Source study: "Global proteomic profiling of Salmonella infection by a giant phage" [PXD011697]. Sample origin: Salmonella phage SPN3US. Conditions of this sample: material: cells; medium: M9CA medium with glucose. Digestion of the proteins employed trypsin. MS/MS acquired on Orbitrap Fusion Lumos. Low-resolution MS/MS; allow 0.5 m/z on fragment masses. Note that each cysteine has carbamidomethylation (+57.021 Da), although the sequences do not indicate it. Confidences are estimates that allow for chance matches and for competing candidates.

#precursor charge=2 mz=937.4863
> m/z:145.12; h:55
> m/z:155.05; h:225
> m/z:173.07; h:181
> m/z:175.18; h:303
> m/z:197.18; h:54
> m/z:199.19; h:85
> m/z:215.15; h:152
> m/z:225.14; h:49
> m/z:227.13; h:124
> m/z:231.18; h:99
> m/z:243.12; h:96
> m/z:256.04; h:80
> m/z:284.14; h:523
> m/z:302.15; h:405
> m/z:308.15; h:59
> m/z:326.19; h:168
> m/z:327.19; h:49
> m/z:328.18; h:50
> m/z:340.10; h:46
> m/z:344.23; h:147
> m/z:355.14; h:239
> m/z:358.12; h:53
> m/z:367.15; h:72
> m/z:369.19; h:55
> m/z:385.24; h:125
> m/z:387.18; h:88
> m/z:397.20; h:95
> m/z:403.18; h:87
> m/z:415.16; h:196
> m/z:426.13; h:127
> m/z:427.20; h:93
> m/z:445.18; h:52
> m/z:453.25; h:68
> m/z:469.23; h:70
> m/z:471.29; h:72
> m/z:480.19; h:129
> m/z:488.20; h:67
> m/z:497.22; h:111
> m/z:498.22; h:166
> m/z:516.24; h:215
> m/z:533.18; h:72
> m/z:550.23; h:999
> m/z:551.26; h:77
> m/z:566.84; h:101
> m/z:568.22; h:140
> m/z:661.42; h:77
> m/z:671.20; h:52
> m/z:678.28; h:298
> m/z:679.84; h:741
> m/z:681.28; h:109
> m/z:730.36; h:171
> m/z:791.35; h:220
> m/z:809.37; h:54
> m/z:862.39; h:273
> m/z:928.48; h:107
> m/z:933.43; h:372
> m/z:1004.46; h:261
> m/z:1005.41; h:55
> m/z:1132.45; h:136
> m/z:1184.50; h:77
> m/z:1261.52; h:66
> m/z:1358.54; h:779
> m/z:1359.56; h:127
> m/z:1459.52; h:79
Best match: ATELTPEQAAALKPYDR
Match confidence: 99%
Modified residues: none
Calculated mass: 1872.9581 Da
Precursor mass error: -0.1 ppm
Matched intensity: 70%
Precursor neutral mass: 1872.958 Da
Specificity: one end was not made by the enzyme
Order not fixed by the main ion series: A1-T2, Y15-D16
Ion assignments:
145.12 a2
155.05 b2-H2O
173.07 b2
175.18 y1
284.14 b3-H2O
302.15 b3
387.18 a4
397.20 b4-H2O
415.16 b4
453.25 y3
488.20 a5
498.22 b5-H2O
516.24 b5
533.18 y4-NH3
550.23 y4
551.26 y4 iso1
566.84 y10^2
678.28 y5
679.84 y12^2
730.36 y13^2
791.35 y6
862.39 y7
928.48 p-H2O^2
933.43 y8
1004.46 y9
1005.41 y9 iso1
1132.45 y10
1261.52 y11
1358.54 y12
1359.56 y12 iso1